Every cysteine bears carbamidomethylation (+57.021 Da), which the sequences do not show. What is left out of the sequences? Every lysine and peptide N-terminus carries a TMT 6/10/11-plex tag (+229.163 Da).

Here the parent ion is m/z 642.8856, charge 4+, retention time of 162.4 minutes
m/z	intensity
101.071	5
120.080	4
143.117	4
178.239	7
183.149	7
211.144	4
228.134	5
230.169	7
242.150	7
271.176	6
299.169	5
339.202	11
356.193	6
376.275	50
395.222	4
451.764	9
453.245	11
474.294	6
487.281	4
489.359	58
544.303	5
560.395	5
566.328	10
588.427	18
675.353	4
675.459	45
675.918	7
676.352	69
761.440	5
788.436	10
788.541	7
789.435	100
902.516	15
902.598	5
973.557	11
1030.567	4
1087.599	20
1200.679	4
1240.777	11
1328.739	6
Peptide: MISDLIAGGIQPLQNLSVLK
Chance of being right: 99%
Close rivals: n/a
Elemental formula: C110[13C]8H204N26[15N]2O32S
Ion assignments: {"101.07": "Q immonium", "183.15": "internal PL-CO", "211.14": "internal PL", "228.13": "internal NL", "230.17": "whole tag", "242.15": "internal IQ", "299.17": "internal GIQ", "339.20": "internal IQP", "356.19": "internal LQN", "376.28": "y1", "453.25": "internal PLQN", "474.29": "b2", "489.36": "y2", "566.33": "internal PLQNL", "588.43": "y3", "675.46": "y4", "675.92": "y10-H2O^2+", "676.35": "b4", "761.44": "a5", "788.54": "y5", "789.44": "b5", "902.52": "b6", "973.56": "b7", "1087.60": "b9", "1200.68": "b10", "1240.78": "y9", "1328.74": "b11"}

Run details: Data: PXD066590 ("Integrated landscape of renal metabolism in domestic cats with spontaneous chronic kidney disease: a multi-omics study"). This one is from Felis catus. Sample conditions: material: kidney cortex. Proteolysis: trypsin. Measured on Orbitrap Fusion Lumos.